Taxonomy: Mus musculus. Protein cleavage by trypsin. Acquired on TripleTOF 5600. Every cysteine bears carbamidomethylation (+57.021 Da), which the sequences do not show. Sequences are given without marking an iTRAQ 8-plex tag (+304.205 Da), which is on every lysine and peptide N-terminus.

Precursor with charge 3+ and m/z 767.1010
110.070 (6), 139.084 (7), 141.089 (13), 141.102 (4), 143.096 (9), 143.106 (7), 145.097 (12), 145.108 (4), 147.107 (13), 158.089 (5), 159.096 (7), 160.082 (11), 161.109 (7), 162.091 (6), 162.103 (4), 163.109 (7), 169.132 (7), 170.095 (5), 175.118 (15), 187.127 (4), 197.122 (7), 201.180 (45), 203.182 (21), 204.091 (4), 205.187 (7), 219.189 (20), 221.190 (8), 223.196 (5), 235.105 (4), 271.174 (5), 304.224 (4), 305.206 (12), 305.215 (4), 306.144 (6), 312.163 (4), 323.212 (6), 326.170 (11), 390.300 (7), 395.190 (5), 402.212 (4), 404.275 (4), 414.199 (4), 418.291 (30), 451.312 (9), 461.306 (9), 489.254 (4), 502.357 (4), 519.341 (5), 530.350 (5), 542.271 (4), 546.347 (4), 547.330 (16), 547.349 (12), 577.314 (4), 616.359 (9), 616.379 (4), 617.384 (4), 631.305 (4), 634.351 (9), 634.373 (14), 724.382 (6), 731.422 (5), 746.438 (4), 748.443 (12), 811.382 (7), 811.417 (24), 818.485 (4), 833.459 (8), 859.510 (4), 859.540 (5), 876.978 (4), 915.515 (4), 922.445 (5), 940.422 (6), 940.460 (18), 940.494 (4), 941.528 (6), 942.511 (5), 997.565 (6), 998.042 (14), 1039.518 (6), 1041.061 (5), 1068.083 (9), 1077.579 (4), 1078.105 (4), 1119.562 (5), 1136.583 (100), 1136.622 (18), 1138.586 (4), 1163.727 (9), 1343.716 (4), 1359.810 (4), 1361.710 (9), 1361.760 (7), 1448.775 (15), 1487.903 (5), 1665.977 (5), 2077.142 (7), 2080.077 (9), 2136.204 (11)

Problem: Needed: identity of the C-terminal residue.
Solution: The residue is arginine (R).

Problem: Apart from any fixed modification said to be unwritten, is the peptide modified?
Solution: Nope.

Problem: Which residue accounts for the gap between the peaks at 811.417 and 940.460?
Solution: With a residue mass of 129.043, glutamate (E) matches the gap of 129.043.

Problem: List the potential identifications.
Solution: LESPKPVESFASMLR, very strong, 99%

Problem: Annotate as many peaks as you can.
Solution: 175.12: y1; 271.17: y2-NH3; 305.22: whole tag; 306.14: SFA internal; 326.17: PVE internal; 390.30: a1; 402.21: y3-NH3; 418.29: b1; 489.25: y4-NH3; 519.34: a2; 547.33: b2; 577.31: y5; 616.36: b3-H2O; 631.31: PVESFA internal; 634.37: b3; 724.38: y6; 731.42: b4; 746.44: ESPK internal; 811.42: y7; 833.46: y12++; 876.98: y13++; 922.45: y8-H2O; 940.46: y8; 997.57: b13-H2O++; 998.04: b13-NH3++; 1039.52: y9; 1119.56: y10-NH3; 1136.58: y10; 1163.73: b5

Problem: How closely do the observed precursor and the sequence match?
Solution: The calculated m/z equals 767.1028; accordingly, the error equals -2.4 ppm.

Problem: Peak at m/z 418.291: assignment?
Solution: m/z 418.291: b1, the first residue (L), charge 1+.

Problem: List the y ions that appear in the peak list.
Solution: y1, y5, y6, y7, y8, y9, y10, y12 and y13.

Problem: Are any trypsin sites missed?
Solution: No site was missed.